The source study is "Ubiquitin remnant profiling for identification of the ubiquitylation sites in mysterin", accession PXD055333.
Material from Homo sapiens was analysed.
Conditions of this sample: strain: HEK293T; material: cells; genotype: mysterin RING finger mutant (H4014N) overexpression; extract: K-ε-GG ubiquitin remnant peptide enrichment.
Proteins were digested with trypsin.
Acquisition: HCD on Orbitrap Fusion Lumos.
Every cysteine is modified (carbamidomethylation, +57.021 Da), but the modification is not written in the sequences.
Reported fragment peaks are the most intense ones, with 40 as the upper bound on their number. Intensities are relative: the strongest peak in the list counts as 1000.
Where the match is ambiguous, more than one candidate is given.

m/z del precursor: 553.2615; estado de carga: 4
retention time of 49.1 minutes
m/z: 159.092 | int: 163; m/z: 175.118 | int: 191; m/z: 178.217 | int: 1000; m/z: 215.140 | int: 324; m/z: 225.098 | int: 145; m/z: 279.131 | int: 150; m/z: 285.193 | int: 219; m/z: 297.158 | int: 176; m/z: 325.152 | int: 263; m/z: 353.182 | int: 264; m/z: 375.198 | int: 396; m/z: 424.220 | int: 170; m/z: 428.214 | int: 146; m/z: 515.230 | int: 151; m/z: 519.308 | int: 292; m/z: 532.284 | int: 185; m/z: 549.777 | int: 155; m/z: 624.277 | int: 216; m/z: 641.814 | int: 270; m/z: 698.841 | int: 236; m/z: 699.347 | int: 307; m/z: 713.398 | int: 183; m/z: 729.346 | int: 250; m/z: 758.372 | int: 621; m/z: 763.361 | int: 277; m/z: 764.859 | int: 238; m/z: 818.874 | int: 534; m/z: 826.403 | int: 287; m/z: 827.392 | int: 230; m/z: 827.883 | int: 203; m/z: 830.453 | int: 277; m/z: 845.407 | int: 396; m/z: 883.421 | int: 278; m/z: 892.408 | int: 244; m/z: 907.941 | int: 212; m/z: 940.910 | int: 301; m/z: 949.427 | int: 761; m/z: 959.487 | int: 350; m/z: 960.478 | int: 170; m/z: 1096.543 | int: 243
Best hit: AAGIDEQENWHEGK[+114.0429]ENIR - 0.99
Elemental formula: C92H140N30O34
Calculated monoisotopic mass: 2209.0148 Da
Share of listed intensity explained: 37%
Species: Homo sapiens
Measured neutral mass: 2209.017 Da
Fragment assignments: 159.092 = imm. W | 175.118 = y(1) | 428.214 = b(5) | 641.814 = y(9)++ | 698.841 = y(10)++ | 699.347 = y(10)++ isotope | 763.361 = y(11)++ | 818.874 = y(12)-NH3++ | 827.392 = y(12)++ | 830.453 = y(6) | 940.910 = y(14)-NH3++ | 949.427 = y(14)++ | 959.487 = y(7) | 1096.543 = y(8)